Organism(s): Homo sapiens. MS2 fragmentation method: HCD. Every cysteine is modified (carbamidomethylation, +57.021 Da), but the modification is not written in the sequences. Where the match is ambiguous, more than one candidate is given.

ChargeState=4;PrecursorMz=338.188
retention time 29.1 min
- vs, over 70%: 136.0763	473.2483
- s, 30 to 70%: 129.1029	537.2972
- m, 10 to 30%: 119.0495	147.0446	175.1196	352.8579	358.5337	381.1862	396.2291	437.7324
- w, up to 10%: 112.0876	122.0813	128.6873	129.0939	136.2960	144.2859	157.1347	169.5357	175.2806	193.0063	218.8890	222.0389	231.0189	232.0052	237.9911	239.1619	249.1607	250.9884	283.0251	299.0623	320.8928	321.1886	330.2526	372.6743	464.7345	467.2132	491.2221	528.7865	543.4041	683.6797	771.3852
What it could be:
* YIKALNRNSDR | 99%
Modified residues: none
Observed mass: 1348.723 Da
Fragment annotation:
m/z 112.0876: imm R-NH3
m/z 136.0763: imm Y
m/z 175.1196: y1
m/z 249.1607: a2
m/z 358.5337: y9+++
m/z 372.6743: y6-NH3++
m/z 381.1862: y6++
m/z 396.2291: y10+++
m/z 437.7324: y7++
m/z 464.7345: y8-NH3++
m/z 473.2483: y8++
m/z 491.2221: y4
m/z 528.7865: y9-NH3++
m/z 537.2972: y9++